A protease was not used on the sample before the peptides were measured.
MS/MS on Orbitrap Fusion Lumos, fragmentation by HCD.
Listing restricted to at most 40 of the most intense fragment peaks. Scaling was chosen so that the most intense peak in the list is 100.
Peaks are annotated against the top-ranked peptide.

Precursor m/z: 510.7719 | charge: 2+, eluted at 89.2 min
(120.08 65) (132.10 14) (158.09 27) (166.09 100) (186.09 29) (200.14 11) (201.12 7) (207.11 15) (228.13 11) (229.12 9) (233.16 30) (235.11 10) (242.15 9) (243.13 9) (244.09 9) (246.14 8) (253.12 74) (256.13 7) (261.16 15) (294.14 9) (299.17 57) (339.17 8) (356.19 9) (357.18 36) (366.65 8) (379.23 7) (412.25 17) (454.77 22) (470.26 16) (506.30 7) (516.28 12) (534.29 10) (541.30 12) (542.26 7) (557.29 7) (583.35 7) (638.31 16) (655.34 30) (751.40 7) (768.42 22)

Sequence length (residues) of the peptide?
Length: 9 residues.

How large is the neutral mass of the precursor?
A neutral mass of 1019.529 Da follows from (m/z − 1.00728) × 2.

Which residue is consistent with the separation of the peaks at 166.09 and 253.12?
The separation is 87.03, consistent with serine (S) at residue mass 87.03.

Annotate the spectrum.
166.09	y1+ +F
253.12	y2+ +S
186.09	b2+ +NA
299.17	b3+ +I
412.25	b4+ +L
541.30	b5+ +E
655.34	b6+ +N
768.42	b7+ +I
235.11	y2-H2O+
638.31	b6-NH3+
751.40	b7-NH3+
158.09	a2+
200.14	internal NI-CO
201.12	internal IS
228.13	internal NI
243.13	internal LE
244.09	internal EN
339.17	internal LEN-H2O
357.18	internal LEN
470.26	internal ILEN
120.08	imm(F)

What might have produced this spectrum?
NAILENISF
P(correct): 99%

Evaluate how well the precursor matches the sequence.
The theoretical value, m/z 510.7717, yields a relative error of +0.5 ppm.

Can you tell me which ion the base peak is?
The ion y1+ gives the peak at m/z 166.09; it corresponds to the last residue (F), charge 1+.

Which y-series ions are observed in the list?
y1 and y2.